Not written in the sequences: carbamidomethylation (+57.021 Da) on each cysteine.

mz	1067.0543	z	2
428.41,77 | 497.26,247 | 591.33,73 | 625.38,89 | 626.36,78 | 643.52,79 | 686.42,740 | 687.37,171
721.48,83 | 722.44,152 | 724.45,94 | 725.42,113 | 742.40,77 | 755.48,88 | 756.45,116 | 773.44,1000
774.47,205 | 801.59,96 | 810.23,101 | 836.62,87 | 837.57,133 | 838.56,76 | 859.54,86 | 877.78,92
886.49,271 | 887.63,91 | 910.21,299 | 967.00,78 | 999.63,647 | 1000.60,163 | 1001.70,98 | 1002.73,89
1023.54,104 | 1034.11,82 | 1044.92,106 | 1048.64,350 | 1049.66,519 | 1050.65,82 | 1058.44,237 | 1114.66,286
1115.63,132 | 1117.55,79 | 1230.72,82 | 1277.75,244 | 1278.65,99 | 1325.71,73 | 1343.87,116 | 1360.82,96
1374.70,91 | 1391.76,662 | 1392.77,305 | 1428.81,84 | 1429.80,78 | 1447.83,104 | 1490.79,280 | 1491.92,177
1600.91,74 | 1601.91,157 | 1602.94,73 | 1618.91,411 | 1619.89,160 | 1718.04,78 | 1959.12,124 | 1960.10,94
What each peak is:
686.42	y6
773.44	y7
886.49	y8
999.63	y9
1114.66	y10
1277.75	y11
1391.76	y12
1490.79	y13
1618.91	y14
810.23	y14++
1718.04	y15
859.54	y15++
910.21	y16++
967.00	y17++
1023.54	y18++
643.52	b6
742.40	b7
1360.82	b12
1447.83	b13
1959.12	b18
755.48	y7-H2O
756.45	y7-NH3
1374.70	y12-NH3
1600.91	y14-H2O
1601.91	y14-NH3
497.26	b5-H2O
625.38	b6-H2O
724.45	b7-H2O
725.42	b7-NH3
1117.55	b10-NH3
1230.72	b11-NH3
1058.44	parent-H2O++
687.37	y6 isotope
774.47	y7 isotope
887.63	y8 isotope
1000.60	y9 isotope
1115.63	y10 isotope
1278.65	y11 isotope
1392.77	y12 isotope
1491.92	y13 isotope
1602.94	y14-NH3 isotope
1619.89	y14 isotope
1960.10	b18 isotope
Peptide matches:
#1 SNLTVQVNYDLLSPNKGDR | near certain
Mods: none; Monoisotopic mass: 2132.0862 Da; Precursor error: +3.7 ppm; Bonds covered: 14 of 18; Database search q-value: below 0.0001; Measured neutral mass: 2132.094 Da; Order not shown by the fragments: P14-D18

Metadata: The biological source of the sample is Cutibacterium granulosum DSM 20700. The peptides come from proteins digested with trypsin. Fragmentation was carried out by CID, with Orbitrap Fusion Lumos as the instrument. Expect fragment mass errors of up to 0.5 m/z.